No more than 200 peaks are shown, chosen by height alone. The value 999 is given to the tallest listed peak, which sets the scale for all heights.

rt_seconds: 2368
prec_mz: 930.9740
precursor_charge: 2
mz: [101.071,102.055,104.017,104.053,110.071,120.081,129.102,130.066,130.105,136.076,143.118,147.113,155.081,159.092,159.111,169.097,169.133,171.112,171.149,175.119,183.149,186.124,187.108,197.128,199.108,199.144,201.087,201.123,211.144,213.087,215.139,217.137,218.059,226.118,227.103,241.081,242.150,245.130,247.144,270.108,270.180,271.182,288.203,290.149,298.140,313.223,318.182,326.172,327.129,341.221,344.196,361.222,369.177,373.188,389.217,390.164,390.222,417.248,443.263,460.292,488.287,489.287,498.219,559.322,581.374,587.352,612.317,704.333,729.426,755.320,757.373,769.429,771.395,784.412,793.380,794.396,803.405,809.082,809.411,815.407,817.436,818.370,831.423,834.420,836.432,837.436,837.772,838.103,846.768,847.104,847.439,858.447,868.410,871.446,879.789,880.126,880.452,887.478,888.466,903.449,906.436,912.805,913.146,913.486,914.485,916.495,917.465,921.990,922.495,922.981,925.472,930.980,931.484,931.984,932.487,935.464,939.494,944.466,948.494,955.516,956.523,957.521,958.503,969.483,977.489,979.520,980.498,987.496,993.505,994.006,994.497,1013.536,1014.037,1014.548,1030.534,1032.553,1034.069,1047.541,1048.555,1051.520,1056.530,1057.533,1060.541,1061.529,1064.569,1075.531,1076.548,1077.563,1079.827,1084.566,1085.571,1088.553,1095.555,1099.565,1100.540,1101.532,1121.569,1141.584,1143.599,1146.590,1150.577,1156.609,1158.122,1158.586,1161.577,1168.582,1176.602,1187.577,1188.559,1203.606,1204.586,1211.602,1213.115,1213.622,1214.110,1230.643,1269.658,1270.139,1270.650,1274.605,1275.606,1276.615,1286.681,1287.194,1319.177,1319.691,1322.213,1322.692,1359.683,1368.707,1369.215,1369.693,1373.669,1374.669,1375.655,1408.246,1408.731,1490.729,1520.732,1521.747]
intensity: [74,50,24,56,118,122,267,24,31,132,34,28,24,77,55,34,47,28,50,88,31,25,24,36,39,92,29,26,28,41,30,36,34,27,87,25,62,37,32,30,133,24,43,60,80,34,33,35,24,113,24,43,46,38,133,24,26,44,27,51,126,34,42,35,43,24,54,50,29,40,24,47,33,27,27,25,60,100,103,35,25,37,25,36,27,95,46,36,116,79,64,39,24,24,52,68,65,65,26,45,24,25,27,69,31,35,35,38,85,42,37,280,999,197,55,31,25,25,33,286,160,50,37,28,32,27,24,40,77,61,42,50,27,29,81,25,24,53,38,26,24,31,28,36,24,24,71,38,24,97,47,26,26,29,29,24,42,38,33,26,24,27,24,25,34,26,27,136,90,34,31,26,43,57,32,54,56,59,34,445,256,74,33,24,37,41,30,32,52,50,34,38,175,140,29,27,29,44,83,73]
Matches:
* VVAAFVSCEPEAVAAELR (0.90)
Modifications: none
Elemental formula: C82H133N21O26S
Theoretical neutral mass: 1859.9451 Da
Intensity explained: 33%
Bonds covered: 14 of 17
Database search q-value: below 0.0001
Species: Akkermansia muciniphila
Neutral mass: 1859.933 Da
Fragment matches:
102.055,imm. E
120.081,imm. F
171.149,a2
175.119,y1
199.144,b2
242.150,internal VAA
270.180,b3
271.182,b3 isotope
288.203,y2
290.149,internal AAF
298.140,internal PEA
313.223,a4
318.182,internal AFV
341.221,b4
389.217,internal VAAF
390.222,internal VAAF isotope
417.248,y3
460.292,a5
488.287,b5
489.287,b5 isotope
559.322,y5
587.352,b6
729.426,y7
906.436,b9
921.990,parent-18(2+)
930.980,parent(2+)
955.516,y9
956.523,y9 isotope
957.521,y9 2nd isotope
1084.566,y10
1085.571,y10 isotope
1187.577,y11
1274.605,y12
1275.606,y12 isotope
1276.615,y12 2nd isotope
1373.669,b14
1374.669,b14 isotope
1520.732,y14
1521.747,y14 isotope

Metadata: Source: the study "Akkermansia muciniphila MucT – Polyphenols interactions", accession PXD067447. The sample analysed here came from Akkermansia muciniphila ATCC BAA-835. Conditions of this sample: strain: MucT (ATCC BAA-835); material: cells; medium: basal medium; treatment: vehicle control; time: 21 h. Protein cleavage by trypsin. The measurements used Orbitrap Exploris 480 as the mass spectrometer and HCD for fragmentation.